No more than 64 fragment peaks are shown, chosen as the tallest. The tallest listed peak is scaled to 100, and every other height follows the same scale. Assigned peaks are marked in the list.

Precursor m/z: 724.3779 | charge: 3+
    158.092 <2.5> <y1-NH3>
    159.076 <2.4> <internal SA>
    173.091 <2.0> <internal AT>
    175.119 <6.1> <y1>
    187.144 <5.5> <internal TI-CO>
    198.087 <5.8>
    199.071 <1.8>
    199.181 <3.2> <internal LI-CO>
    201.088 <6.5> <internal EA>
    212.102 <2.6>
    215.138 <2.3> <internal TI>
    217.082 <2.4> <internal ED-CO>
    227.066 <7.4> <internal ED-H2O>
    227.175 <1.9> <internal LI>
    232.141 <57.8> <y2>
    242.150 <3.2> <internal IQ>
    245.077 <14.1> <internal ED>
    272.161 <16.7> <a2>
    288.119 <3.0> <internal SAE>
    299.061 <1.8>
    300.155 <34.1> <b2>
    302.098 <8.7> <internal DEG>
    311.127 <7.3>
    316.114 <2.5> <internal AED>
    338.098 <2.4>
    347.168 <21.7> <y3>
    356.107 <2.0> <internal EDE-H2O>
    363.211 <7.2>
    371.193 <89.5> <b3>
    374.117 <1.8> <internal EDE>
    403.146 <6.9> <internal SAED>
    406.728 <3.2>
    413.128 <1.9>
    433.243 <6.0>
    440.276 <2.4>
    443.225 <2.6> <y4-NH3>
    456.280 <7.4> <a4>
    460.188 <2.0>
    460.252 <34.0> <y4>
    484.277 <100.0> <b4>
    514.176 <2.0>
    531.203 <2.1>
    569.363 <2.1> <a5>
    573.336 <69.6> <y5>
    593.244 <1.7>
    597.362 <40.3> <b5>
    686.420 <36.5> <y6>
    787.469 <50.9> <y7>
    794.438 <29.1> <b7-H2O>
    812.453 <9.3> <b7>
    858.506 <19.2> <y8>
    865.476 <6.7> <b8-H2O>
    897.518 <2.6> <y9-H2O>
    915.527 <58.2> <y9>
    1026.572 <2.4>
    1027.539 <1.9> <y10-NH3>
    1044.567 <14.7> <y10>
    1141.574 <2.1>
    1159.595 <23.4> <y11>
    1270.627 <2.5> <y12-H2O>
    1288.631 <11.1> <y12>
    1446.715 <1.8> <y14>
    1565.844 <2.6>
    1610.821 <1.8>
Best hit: (+57.02)-IEALIQSAEDEGATILLDGR (70%)
Observed mass: 2170.112 Da

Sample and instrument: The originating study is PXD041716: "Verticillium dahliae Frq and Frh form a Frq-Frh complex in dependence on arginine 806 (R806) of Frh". The sample was prepared from Verticillium dahliae JR2. Sample details: strain: JR2; material: mycelium; medium: simulated xylem medium; time: 2 days; extract: GFP pull-down eluate. Peptides were produced with trypsin as the protease. Measured on Q Exactive HF. Processing: isotope clusters collapsed and converted to charge 1; other peaks left as measured.